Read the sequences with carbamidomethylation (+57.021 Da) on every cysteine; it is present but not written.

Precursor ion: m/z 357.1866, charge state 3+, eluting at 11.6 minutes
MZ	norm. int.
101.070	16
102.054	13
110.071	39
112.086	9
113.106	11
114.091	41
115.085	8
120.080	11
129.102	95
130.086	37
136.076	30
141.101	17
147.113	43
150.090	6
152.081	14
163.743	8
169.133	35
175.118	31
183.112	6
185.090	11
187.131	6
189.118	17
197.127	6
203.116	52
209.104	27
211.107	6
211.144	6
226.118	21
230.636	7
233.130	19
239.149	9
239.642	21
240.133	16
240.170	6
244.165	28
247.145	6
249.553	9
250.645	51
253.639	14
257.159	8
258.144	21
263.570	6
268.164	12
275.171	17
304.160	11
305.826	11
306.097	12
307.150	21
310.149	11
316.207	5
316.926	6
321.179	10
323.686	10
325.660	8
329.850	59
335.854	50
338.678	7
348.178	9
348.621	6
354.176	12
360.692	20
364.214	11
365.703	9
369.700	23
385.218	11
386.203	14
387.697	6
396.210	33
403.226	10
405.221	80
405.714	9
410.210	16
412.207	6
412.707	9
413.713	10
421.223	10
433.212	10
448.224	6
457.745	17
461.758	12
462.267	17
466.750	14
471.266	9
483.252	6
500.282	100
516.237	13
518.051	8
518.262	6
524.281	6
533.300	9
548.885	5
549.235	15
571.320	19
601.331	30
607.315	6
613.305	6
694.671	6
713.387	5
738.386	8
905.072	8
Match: M[Oxidation]LAHTPQQK (confidence 99%)
Elemental formula: C45H76N14O14S
Precursor error: -0.6 ppm
Cleavages seen: 8 of 8
Measured neutral mass: 1068.538 Da
Residues whose order the peaks leave open: none
What each peak is: [(101.070, "imm. Q"), (110.071, "imm. H"), (129.102, "y1-H2O"), (130.086, "y1-NH3"), (147.113, "y1"), (197.127, "b2-CH4SO"), (233.130, "a2"), (250.645, "y4++"), (257.159, "y2-H2O"), (258.144, "y2-NH3"), (268.164, "b3-CH4SO"), (275.171, "y2"), (310.149, "AHT internal"), (335.854, "precursor-CH4SO+++"), (354.176, "PQQ internal"), (360.692, "y6-H2O++"), (369.700, "y6++"), (385.218, "y3-H2O"), (386.203, "y3-NH3"), (396.210, "y7-H2O++"), (403.226, "y3"), (405.221, "y7++"), (461.758, "y8++"), (483.252, "y4-NH3"), (500.282, "y4"), (601.331, "y5"), (738.386, "y6")]

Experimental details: Species of origin: Homo sapiens. Peptides were produced with trypsin as the protease. Tandem mass spectra were obtained by HCD.